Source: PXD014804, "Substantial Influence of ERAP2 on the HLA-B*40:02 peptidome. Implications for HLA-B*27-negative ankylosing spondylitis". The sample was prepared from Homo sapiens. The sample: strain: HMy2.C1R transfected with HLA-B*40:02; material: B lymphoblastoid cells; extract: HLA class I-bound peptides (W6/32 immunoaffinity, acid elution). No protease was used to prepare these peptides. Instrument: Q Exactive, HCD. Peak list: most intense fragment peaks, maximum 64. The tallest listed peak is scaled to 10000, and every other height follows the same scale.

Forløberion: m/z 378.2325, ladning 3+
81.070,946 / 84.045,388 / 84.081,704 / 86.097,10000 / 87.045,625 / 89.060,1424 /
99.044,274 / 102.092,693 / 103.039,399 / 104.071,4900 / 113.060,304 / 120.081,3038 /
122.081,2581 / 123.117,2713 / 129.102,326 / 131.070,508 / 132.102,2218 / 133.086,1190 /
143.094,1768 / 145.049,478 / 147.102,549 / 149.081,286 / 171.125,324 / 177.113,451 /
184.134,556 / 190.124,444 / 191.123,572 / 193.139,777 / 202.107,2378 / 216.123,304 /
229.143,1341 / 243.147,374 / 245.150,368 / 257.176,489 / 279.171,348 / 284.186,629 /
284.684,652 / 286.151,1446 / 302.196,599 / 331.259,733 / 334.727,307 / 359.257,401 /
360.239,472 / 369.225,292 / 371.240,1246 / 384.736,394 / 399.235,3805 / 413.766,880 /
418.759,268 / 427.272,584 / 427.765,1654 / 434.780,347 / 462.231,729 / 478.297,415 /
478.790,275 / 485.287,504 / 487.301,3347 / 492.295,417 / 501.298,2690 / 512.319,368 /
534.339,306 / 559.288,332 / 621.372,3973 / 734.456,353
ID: RELLSRVFL
ID confidence: almost certain
PTMs: none
Molecular formula: C52H89N15O13
Monoisotopic mass: 1131.6764 Da
Mass error: -0.7 ppm
Explained intensity: 45%
Bonds covered: 6 of 8
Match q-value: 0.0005
Order not shown by the fragments: R1-E2, R6-V7
Ion assignments: 84.045 [Imm-E-H2O], 86.097 [Imm-L/I], 120.081 [Imm-F], 132.102 [y1], 279.171 [y2], 286.151 [b2], 369.225 [b6-H2O 2+], 371.240 [a3], 399.235 [b3], 418.759 [b7-H2O 2+], 427.765 [b7 2+], 492.295 [b8-H2O 2+], 501.298 [b8 2+], 512.319 [b4], 534.339 [y4], 621.372 [y5], 734.456 [y6]